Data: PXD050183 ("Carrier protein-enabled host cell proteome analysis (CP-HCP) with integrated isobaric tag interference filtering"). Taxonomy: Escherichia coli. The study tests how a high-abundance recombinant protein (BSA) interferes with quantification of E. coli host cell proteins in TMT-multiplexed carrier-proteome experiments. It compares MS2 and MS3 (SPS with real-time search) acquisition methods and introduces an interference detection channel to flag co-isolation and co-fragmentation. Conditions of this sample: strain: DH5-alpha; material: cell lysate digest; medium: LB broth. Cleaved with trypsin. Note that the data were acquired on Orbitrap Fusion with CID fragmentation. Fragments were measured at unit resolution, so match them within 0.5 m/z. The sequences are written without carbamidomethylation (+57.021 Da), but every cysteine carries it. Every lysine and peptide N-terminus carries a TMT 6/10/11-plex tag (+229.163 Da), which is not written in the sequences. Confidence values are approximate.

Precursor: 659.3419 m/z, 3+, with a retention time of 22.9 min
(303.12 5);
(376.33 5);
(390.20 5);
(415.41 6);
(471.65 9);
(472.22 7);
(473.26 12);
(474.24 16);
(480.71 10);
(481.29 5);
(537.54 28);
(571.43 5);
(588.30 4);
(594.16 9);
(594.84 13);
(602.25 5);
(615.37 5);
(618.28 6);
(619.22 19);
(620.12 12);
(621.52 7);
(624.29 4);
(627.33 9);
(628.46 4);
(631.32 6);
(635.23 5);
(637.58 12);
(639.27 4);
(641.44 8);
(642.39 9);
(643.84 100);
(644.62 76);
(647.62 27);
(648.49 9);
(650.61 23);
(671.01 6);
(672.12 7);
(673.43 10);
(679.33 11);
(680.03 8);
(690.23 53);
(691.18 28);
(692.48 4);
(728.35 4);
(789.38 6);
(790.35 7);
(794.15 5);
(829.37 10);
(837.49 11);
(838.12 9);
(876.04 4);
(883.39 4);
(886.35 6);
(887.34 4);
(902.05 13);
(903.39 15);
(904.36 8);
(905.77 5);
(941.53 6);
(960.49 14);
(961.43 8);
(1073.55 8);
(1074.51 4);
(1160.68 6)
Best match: IQEQTMLNVADNSGAR - confident
Modified residues: only the fixed ones; Formula: C78[13C]4H139N24[15N]O29S; Precursor mass error: +2.2 ppm; Share of listed intensity explained: 44%; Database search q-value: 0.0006; From protein: Large ribosomal subunit protein uL14 (rplN, P0ADY5); Position in protein: 2-17; Order taken from the database: I1-Q4, D11-N12, G14-R16
Annotation: {"y3 +GAR": 303.12, "y4 +S": 390.20, "y6 +DN": 619.22, "y7 +A": 690.23, "y8 +V": 789.38, "y9 +N": 903.39, "b4": 728.35, "b5 +T": 829.37, "b6 +M": 960.49, "b6++": 480.71, "b7 +L": 1073.55, "b8++ +N": 594.16, "b9++ +V": 643.84, "b10++ +A": 679.33, "b13++ +DNS": 837.49, "y6-NH3": 602.25, "y9-NH3": 886.35, "y7 isotope": 691.18, "y9-NH3 isotope": 887.34, "y9 isotope": 904.36, "b6 isotope": 961.43, "b7 isotope": 1074.51}